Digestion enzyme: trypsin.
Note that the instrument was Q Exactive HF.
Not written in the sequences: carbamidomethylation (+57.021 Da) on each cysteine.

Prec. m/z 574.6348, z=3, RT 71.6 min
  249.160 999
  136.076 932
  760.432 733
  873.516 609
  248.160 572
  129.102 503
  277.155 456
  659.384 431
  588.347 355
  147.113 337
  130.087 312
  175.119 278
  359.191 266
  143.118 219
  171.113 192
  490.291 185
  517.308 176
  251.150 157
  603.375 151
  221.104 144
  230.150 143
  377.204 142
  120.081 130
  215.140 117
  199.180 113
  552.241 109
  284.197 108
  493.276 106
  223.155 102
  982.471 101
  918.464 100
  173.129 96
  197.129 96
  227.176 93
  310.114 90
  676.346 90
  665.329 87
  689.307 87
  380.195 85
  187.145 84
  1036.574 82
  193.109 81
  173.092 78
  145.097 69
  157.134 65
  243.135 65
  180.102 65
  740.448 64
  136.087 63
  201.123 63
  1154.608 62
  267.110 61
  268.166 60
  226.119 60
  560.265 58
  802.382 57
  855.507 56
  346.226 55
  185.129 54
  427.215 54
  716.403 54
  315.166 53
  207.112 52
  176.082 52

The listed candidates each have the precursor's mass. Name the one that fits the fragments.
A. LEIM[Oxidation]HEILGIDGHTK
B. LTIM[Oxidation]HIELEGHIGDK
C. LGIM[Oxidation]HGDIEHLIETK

LGIM[Oxidation]HGDIEHLIETK, candidate C. Series b and y, matched ions: 3 for A, 2 for B and 11 for C.

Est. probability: 0.99
Peak identities:
y1: 147.11
y2: 248.16
y3: 377.20
y4: 490.29
y5: 603.38
y10: 1154.61
b2: 171.11
b3: 284.20
b8²⁺: 427.22
b9: 982.47
b10²⁺: 560.27
y1-H2O: 129.10
y1-NH3: 130.09
y2-H2O: 230.15
y3-H2O: 359.19
y3-H2O²⁺: 180.10
b7-CH4SO: 676.35
b9-CH4SO: 918.46
a2: 143.12
internal HGD: 310.11
internal IEH: 380.20
internal IEHL: 493.28
Further peaks fit a co-eluting peptide: LYLTAAATAVR (2+), giving y1 175.12, b2 277.16, y5 517.31, y6 588.35, y7 659.38, y8 760.43, y9 873.52